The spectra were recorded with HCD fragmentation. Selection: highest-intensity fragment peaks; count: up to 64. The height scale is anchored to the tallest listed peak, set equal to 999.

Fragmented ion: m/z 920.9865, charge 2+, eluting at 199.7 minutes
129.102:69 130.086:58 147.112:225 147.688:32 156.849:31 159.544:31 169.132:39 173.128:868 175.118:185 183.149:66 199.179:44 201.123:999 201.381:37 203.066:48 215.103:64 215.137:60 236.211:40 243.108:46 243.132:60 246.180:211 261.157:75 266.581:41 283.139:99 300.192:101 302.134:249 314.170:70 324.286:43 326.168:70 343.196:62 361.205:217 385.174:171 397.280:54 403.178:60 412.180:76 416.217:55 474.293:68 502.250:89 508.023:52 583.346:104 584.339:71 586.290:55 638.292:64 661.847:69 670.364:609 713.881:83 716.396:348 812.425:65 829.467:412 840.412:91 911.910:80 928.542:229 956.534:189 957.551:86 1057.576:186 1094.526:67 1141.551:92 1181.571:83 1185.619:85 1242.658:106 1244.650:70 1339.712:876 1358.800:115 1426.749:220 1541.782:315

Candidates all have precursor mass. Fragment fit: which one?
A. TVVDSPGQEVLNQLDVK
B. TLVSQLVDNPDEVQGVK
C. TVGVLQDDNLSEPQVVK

A (TVVDSPGQEVLNQLDVK).

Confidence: secure
Peak labels: 201.123 -> b2, 1339.712 -> y12, 173.128 -> a2, 670.364 -> y12^2, 829.467 -> y7, 716.396 -> y6, 1541.782 -> y14, 302.134 -> VDS internal, 928.542 -> y8, 147.112 -> y1, 1426.749 -> y13, 361.205 -> y3, 246.180 -> y2, 1057.576 -> y9, 1242.658 -> y11, 300.192 -> b3, 283.139 -> PGQ internal, 502.250 -> b5, 713.881 -> y13^2, 412.180 -> PGQE internal, 584.339 -> y5-18, 314.170 -> VVD internal, 129.102 -> y1-18, 661.847 -> y12-17^2, 474.293 -> y4, 812.425 -> y15-17^2, 215.103 -> VD internal, 343.196 -> y3-18, 130.086 -> y1-17, 203.066 -> DS internal, 243.108 -> NQ internal